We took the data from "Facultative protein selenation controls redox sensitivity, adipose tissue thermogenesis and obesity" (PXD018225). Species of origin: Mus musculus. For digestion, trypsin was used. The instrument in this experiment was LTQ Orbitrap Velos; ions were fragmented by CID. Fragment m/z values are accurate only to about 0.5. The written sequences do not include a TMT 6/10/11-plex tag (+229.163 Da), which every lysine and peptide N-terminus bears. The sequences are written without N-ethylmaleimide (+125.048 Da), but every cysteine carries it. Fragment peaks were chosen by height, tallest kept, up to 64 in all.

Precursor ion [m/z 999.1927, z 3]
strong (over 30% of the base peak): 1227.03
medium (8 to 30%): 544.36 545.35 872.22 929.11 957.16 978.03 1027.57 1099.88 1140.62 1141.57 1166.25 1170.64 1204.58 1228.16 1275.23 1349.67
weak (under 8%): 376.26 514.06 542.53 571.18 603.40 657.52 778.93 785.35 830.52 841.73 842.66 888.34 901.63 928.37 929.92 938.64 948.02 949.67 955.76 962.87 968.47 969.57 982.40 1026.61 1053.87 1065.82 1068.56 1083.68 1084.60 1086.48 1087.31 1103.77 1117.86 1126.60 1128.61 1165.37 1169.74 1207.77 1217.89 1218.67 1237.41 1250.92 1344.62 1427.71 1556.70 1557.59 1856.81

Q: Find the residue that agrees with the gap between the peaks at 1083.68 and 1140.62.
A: The spacing comes out at 56.94. That corresponds to glycine (G), residue mass 57.02.

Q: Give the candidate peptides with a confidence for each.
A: CSATGNPTPMLEWIGGPSGQLPAK
Confidence: very strong, 99%
Other contenders: -

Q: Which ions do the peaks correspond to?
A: 376.26: y1, 544.36: y3, 657.52: y4, 778.93: b12(2+), 841.73: y14(2+), 842.66: y6, 872.22: b13(2+), 888.34: b6, 928.37: b14(2+), 948.02: b15-H2O(2+), 955.76: y16(2+), 957.16: b15(2+), 968.47: b7-NH3, 1026.61: y8, 1083.68: y9, 1084.60: y9 M+1, 1086.48: b8, 1087.31: b8 M+1, 1140.62: y10, 1227.03: b21(2+), 1275.23: b22(2+), 1427.71: b11, 1556.70: b12